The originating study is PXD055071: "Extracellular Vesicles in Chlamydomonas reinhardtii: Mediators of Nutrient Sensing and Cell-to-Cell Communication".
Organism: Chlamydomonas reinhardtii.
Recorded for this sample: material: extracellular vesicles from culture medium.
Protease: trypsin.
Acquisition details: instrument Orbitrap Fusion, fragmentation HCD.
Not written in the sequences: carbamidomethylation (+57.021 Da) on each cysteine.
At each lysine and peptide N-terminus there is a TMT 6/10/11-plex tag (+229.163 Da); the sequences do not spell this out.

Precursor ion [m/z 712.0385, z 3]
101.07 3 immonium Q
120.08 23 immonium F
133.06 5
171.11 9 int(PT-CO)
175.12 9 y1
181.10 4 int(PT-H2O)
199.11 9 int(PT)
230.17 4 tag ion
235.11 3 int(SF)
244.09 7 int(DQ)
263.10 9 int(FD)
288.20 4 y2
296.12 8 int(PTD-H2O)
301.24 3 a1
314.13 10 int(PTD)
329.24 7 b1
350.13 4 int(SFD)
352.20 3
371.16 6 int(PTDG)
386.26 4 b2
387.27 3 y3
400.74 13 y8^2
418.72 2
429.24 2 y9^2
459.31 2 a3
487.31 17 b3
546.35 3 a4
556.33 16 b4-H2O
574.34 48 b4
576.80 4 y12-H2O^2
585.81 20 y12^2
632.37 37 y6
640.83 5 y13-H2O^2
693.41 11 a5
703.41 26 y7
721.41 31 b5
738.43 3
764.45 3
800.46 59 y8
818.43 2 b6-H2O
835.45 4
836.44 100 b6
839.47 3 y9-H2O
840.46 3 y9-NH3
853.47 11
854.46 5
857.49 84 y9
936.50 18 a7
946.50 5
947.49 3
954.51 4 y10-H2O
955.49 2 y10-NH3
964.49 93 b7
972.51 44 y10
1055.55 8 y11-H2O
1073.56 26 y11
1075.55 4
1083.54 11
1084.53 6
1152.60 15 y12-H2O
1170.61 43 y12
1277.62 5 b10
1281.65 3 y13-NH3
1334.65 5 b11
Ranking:
  VGTSFDQPTDGPAGSTVLR [high]
Modifications: only the fixed ones | Calculated monoisotopic mass: 2133.0905 Da | Precursor error: +1.5 ppm | Share of listed intensity explained: 93% | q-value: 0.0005 | Taxon: Chlamydomonas reinhardtii | Precursor neutral mass: 2133.094 Da | Residues whose order the peaks leave open: G14-T16